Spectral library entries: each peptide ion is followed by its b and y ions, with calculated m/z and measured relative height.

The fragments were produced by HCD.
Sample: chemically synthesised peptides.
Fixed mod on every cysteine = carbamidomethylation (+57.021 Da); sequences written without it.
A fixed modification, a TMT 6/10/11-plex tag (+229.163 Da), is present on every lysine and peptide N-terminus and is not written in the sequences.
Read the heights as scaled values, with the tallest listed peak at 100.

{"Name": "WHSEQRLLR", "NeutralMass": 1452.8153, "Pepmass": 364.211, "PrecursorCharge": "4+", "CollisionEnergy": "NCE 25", "x": [175.119, 272.168, 277.158, 279.198, 288.203, 320.674, 343.227, 346.865, 351.852, 385.195, 401.287, 407.748, 416.250, 427.242, 449.224, 451.264, 519.794, 553.308], "relInt": [14, 2, 17, 2, 10, 5, 31, 8, 3, 4, 6, 15, 5, 2, 3, 100, 6, 4], "ann": ["y1", "y6^3", "b2^2", "y4^2", "y2", "b3^2", "y5^2", "y8^3", "b6^3", "b4^2", "y3", "y6^2", "b1", "b8^3", "b5^2", "y7^2", "y8^2", "b2"]}

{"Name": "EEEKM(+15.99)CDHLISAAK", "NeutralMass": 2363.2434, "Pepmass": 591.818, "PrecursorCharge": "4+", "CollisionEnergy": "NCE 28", "x": [376.276, 447.313, 511.907, 518.350, 549.602, 587.297, 605.382, 616.307, 698.828, 718.466, 767.358], "relInt": [12, 24, 88, 24, 82, 76, 100, 18, 12, 35, 18], "ann": ["y1", "y2", "b8^3", "y3", "b9^3", "b10^3", "y4", "b11^3", "b7^2", "y5", "b8^2"]}

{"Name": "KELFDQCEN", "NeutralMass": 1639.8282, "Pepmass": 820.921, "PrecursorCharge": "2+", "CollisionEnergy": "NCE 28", "x": [133.061, 262.103, 422.134, 488.815, 546.329, 550.193, 587.428, 610.358, 665.220, 690.373, 716.471, 754.895, 829.555, 976.623, 1091.650, 1219.709, 1379.739], "relInt": [1, 2, 9, 13, 100, 7, 9, 20, 1, 40, 14, 93, 6, 6, 16, 6, 2], "ann": ["y1", "y2", "y3", "b4^2", "b5^2", "y4", "b1", "b6^2", "y5", "b7^2", "b2", "b8^2", "b3", "b4", "b5", "b6", "b7"]}

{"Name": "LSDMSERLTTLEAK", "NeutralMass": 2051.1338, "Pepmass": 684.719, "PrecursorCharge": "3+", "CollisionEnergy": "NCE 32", "x": [343.254, 376.276, 447.313, 524.768, 545.313, 576.355, 580.864, 676.354, 682.358, 689.440, 754.421, 790.487, 803.421, 855.451, 891.535, 1004.619], "relInt": [21, 29, 29, 21, 57, 21, 21, 7, 7, 14, 100, 14, 29, 43, 7, 7], "ann": ["b1", "y1", "y2", "b7^2", "b3", "y3", "y8^2", "b4", "b10^2", "y4", "y11^2", "y5", "b12^2", "y13^2", "y6", "y7"]}

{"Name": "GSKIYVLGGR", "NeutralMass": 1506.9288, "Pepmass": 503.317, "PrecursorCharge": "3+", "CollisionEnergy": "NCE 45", "x": [175.119, 232.140, 287.192, 289.162, 366.244, 374.224, 402.246, 422.786, 501.314, 504.318, 553.852, 611.379, 664.378, 667.416, 777.462, 1007.629], "relInt": [99, 10, 14, 24, 54, 11, 23, 69, 24, 100, 23, 4, 32, 7, 19, 6], "ann": ["y1", "y2", "b1", "y3", "b3^2", "b2", "y4", "b4^2", "y5", "b5^2", "b6^2", "y9^2", "y6", "b9^2", "y7", "b5"]}

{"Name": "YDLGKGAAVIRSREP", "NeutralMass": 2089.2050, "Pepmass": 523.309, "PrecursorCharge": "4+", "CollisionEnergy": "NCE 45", "x": [116.071, 322.677, 379.219, 393.234, 401.214, 428.754, 464.272, 488.246, 490.630, 499.791, 508.260, 518.316, 528.325, 534.996, 546.826, 564.007, 566.667, 582.345, 617.863, 621.345, 667.398, 678.366, 706.930, 723.940, 735.441, 791.983, 1055.596], "relInt": [34, 2, 4, 18, 7, 1, 3, 26, 4, 2, 100, 25, 43, 3, 77, 8, 5, 72, 57, 24, 13, 14, 3, 5, 5, 3, 3], "ann": ["y1", "y5^2", "y6^2", "b1", "y3", "y7^2", "y8^2", "y4", "y12^3", "y9^2", "b2", "b5^2", "y13^3", "b11^3", "b6^2", "b12^3", "y14^3", "b7^2", "b8^2", "b3", "b9^2", "b4", "y11^2", "b10^2", "y12^2", "y13^2", "y10"]}

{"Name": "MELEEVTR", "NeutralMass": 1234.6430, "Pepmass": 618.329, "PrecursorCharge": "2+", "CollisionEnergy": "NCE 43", "x": [175.119, 276.167, 361.211, 375.235, 490.253, 504.278, 603.337, 633.320, 732.380, 746.404, 861.423, 875.447], "relInt": [100, 15, 30, 20, 78, 16, 31, 3, 38, 9, 15, 2], "ann": ["y1", "y2", "b1", "y3", "b2", "y4", "b3", "y5", "b4", "y6", "b5", "y7"]}

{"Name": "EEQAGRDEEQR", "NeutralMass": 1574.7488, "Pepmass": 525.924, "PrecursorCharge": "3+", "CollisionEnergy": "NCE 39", "x": [175.119, 303.178, 359.213, 432.220, 450.740, 488.255, 508.254, 544.758, 561.263, 572.775, 609.279, 616.314, 637.297, 676.290, 687.351, 701.326, 744.373], "relInt": [56, 97, 12, 20, 12, 45, 28, 17, 29, 37, 24, 37, 100, 38, 29, 32, 9], "ann": ["y1", "y2", "b1", "y3", "b6^2", "b2", "b7^2", "y9^2", "y4", "b8^2", "y10^2", "b3", "b9^2", "y5", "b4", "b10^2", "b5"]}